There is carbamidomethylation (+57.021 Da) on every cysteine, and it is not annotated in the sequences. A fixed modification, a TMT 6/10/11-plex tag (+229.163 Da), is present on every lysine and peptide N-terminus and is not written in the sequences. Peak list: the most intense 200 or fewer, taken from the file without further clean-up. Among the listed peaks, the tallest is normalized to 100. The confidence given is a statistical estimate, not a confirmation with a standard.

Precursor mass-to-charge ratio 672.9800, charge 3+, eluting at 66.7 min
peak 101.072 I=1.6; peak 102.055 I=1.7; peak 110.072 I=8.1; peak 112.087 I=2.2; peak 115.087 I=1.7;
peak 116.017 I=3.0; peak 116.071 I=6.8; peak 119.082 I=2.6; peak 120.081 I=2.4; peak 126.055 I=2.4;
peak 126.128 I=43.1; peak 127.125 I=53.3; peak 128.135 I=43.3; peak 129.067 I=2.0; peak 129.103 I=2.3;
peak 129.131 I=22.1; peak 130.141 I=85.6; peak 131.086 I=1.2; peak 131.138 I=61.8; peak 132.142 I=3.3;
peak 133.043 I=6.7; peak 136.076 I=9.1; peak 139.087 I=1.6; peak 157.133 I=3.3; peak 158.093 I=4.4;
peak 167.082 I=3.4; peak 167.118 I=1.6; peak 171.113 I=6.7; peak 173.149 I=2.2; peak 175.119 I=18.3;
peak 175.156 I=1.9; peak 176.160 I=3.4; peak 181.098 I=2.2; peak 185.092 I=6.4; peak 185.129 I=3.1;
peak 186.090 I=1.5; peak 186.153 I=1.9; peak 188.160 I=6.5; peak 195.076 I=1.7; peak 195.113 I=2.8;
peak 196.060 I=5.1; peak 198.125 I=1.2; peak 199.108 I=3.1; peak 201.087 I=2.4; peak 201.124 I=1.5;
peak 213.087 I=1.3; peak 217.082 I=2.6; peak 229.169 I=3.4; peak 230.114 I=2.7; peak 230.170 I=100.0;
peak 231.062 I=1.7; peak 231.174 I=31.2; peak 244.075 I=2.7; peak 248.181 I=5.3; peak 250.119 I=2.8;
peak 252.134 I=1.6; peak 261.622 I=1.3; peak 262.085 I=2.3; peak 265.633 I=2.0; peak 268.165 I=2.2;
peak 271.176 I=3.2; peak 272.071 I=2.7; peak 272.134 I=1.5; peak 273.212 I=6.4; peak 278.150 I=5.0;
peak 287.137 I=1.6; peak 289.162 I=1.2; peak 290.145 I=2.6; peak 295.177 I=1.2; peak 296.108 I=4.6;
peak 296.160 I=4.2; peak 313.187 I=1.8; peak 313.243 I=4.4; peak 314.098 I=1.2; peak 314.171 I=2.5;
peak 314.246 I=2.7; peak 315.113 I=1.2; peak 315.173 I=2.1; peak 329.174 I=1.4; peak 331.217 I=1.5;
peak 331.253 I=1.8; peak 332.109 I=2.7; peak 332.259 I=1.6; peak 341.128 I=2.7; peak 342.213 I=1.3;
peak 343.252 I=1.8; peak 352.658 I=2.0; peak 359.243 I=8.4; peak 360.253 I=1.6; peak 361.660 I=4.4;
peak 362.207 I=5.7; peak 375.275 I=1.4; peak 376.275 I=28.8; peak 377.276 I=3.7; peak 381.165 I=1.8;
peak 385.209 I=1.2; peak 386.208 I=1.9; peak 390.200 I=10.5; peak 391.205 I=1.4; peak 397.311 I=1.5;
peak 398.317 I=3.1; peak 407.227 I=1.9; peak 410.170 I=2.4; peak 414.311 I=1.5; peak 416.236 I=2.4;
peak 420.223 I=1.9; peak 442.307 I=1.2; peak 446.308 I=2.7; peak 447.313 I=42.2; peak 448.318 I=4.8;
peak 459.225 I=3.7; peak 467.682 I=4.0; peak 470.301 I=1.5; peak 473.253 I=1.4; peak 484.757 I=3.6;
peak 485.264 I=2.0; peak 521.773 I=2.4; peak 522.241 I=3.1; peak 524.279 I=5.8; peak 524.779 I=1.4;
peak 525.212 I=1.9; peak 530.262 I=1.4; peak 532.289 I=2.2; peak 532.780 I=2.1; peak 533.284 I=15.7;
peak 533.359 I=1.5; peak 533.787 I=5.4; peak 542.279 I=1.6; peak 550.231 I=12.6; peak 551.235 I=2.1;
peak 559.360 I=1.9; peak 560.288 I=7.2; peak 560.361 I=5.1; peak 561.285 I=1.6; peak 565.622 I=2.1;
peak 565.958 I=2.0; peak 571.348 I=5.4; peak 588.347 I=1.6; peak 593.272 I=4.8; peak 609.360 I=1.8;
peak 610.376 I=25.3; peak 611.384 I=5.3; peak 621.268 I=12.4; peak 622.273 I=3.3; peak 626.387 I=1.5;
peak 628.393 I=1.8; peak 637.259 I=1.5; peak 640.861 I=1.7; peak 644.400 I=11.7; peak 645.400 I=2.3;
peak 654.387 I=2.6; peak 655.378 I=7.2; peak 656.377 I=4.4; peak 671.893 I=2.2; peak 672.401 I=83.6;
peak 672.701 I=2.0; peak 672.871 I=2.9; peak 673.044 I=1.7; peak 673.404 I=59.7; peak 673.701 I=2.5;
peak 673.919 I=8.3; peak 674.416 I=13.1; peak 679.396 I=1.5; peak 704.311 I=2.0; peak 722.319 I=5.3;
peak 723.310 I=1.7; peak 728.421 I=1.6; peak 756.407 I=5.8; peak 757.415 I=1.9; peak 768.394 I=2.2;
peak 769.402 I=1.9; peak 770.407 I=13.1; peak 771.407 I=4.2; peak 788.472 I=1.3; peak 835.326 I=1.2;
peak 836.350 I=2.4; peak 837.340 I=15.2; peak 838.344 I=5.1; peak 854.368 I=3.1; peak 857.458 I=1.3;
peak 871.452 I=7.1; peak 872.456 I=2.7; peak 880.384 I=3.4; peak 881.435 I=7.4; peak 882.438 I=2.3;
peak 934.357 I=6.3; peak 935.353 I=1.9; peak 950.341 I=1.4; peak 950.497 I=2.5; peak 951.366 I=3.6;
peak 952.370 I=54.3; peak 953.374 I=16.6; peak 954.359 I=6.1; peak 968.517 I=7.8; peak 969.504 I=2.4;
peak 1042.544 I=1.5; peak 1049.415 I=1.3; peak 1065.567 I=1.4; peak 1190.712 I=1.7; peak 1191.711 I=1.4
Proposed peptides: {"CCATDDPPTCYAK": "high, 99%"}
PTMs: only the fixed ones; Formula: C78[13C]8H135N19[15N]2O28S3; Precursor error: +1.2 ppm; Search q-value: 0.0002; Species: Canis lupus; Measured neutral mass: 2015.918 Da
Fragment ions: 376.28 (y1); 447.31 (y2); 610.38 (y3); 770.41 (y4); 871.45 (y5); 484.76 (y6++); 1065.57 (y7); 533.28 (y7++); 390.20 (b1); 550.23 (b2); 621.27 (b3); 722.32 (b4); 837.34 (b5); 952.37 (b6); 1049.42 (b7); 950.50 (y6-H2O); 524.28 (y7-H2O++); 704.31 (b4-H2O); 934.36 (b6-H2O); 362.21 (a1); 522.24 (a2); 593.27 (a3); 167.12 (int. PP-CO); 171.11 (int. PT-CO); 181.10 (int. PT-H2O); 185.09 (int. DP-CO); 195.11 (int. PP); 199.11 (int. PT); 213.09 (int. DP); 217.08 (int. TD); 231.06 (int. DD); 244.08 (int. TC-H2O); 262.09 (int. TC); 278.15 (int. PPT-H2O); 296.16 (int. PPT); 314.10 (int. TDD-H2O); 332.11 (int. TDD); 133.04 (immonium C(cam)); 136.08 (immonium Y); 230.17 (intact tag); 126.13 (reporter ion); 127.13 (reporter ion); 128.14 (reporter ion); 129.13 (reporter ion); 130.14 (reporter ion); 131.14 (reporter ion); 132.14 (reporter ion M+1); 231.17 (intact tag M+1); 377.28 (y1 M+1); 391.21 (b1 M+1); 448.32 (y2 M+1); 524.78 (y7-H2O++ M+1); 533.79 (y7++ M+1); 551.24 (b2 M+1); 611.38 (y3 M+1); 622.27 (b3 M+1); 771.41 (y4 M+1); 838.34 (b5 M+1); 872.46 (y5 M+1); 935.35 (b6-H2O M+1); 953.37 (b6 M+1)

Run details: The sample was prepared from Canis lupus familiaris. Sample details: material: blood plasma. The proteins underwent trypsin digestion. Run on Q Exactive Plus.